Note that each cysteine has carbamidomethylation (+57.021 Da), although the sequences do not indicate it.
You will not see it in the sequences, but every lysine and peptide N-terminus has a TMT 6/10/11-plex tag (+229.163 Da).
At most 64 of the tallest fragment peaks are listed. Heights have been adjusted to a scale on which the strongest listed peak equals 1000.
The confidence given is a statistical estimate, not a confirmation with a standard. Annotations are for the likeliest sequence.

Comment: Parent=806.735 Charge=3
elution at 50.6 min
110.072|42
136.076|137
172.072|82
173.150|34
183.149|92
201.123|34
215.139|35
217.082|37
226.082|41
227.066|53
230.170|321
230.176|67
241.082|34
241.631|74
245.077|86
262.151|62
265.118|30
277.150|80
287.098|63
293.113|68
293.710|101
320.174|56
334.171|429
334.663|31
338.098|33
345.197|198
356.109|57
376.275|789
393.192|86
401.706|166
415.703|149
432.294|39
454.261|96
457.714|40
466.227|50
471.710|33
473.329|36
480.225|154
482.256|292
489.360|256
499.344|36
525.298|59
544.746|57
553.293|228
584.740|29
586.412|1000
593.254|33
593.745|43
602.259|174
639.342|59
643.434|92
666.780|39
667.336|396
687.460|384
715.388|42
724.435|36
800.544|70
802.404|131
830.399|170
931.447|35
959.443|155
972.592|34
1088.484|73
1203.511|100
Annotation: y1 +K at 376.275; y2 +I at 489.360; y3 +P at 586.412; y3++ at 293.710; y4 +T at 687.460; y5 +I at 800.544; y7 +GD at 972.592; b1 +D at 345.197; b2 +H at 482.256; b2++ at 241.631; b3 +A at 553.293; b3++ at 277.150; b4 +N at 667.336; b4++ at 334.171; b5 +Y at 830.399; b5++ at 415.703; b6 +E at 959.443; b6++ at 480.225; b7 +E at 1088.484; b7++ at 544.746; b8 +D at 1203.511; b8++ at 602.259; b9++ +E at 666.780; b6-NH3++ at 471.710; b8-H2O++ at 593.254; b8-NH3++ at 593.745; a2 at 454.261; a3 at 525.298; a4 at 639.342; a5 at 802.404; a6 at 931.447; internal NG at 172.072; internal IT at 215.139; internal ED-CO at 217.082; internal ED-H2O at 227.066; internal ED at 245.077; internal YE-CO at 265.118; internal NGD at 287.098; internal YE at 293.113; Imm-H at 110.072; Imm-Y at 136.076; cleaved tag at 230.170
Match: DHANYEEDENGDITPIK
Reliability: very high
Modifications: only the fixed ones
Chemical formula: C98[13C]8H162N24[15N]2O38
Calculated mass: 2417.1752 Da
Matched intensity: 85%
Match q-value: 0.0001
From protein: M-phase phosphoprotein 6 (MPHOSPH6, Q99547)
Stretches of unproven order: G11-D12

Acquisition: Sample species: Homo sapiens. Sample conditions: run type: fraction series; material: cells; fraction: 1. The sample was digested using trypsin. Acquisition: HCD on Q Exactive HF.